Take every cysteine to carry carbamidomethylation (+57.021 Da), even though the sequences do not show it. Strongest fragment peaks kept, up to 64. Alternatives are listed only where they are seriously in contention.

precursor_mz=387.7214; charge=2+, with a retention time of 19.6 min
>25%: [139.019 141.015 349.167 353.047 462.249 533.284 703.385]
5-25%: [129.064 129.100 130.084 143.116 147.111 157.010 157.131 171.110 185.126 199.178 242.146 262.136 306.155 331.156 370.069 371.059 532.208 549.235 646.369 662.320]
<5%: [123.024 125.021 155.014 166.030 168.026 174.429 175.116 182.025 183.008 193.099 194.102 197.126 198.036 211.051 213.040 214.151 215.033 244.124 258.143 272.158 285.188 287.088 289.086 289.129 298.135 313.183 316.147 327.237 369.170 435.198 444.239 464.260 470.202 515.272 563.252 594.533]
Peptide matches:
  AGIALSDK (confidence 99%)
Modified residues: none
Molecular formula: C33H59N9O12
Calculated mass: 773.4283 Da
Explained intensity: 56%
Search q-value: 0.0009
Neutral mass: 773.428 Da
Residues the ladder does not order: none
Explained peaks: 129.064 is b2, 129.100 is y1-18, 130.084 is y1-17, 143.116 is GI-28 internal, 147.111 is y1, 157.131 is IA-28 internal, 171.110 is GI internal, 185.126 is IA internal, 214.151 is a3, 242.146 is b3, 244.124 is y2-18, 258.143 is y5-18(2+), 262.136 is y2, 272.158 is ALS internal, 285.188 is a4, 298.135 is LSD-18 internal, 313.183 is b4, 316.147 is LSD internal, 331.156 is y3-18, 349.167 is y3, 444.239 is y4-18, 462.249 is y4, 515.272 is y5-18, 533.284 is y5, 646.369 is y6, 703.385 is y7

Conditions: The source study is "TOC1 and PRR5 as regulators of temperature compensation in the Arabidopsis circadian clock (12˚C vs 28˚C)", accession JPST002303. Species sampled: Arabidopsis thaliana. Digestion enzyme: trypsin. Instrument: Orbitrap Exploris 480 (fragmentation by HCD).